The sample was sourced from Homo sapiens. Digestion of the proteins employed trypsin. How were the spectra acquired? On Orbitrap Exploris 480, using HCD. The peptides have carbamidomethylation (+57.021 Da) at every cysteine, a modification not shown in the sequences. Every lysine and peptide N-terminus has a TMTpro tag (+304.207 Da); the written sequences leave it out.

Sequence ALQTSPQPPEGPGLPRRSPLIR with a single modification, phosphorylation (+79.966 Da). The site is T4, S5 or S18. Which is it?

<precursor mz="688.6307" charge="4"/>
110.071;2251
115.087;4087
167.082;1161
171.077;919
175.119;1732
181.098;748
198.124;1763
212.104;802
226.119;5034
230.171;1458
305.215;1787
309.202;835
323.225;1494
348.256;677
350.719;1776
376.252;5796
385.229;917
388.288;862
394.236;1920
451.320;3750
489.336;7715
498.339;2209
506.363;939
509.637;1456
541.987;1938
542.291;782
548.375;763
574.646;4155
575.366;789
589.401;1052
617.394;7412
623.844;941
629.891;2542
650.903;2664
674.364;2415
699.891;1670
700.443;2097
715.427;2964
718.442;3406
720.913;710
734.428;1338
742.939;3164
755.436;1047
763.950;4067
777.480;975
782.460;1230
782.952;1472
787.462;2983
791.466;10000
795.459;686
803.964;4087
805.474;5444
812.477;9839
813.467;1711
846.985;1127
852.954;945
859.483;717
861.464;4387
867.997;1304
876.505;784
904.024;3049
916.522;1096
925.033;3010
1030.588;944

Ion(s) y15^3 at 574.646, b5 at 805.474 and y15^2 at 861.464: match for S18, no match for S5. The fragment evidence, y15^3 at 574.646, b5 at 805.474 and y15^2 at 861.464, agrees with S18 but not with T4. Localized to S18: ALQTSPQPPEGPGLPRRS(+79.97)PLIR.

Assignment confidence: 99%
Assignments: y1 = 175.119, y4 = 498.339, y12^2 = 699.891, y14^3 = 542.291, y15^2 = 861.464, y15^3 = 574.646, b1 = 376.252, b2 = 489.336, b3 = 617.394, b4 = 718.442, b5 = 805.474, b7 = 1030.588, y12-H3PO4^2 = 650.903, y13-H3PO4^2 = 715.427, y14-H3PO4^2 = 763.950, y15-H3PO4^2 = 812.477, y15-NH3^2 = 852.954, y16-H3PO4^2 = 876.505, y17-H3PO4^2 = 925.033, b5-H2O = 787.462, a1 = 348.256, a3 = 589.401, a5 = 777.480, internal PQ-CO = 198.124, internal GPG = 212.104, internal PQ = 226.119, cleaved tag = 305.215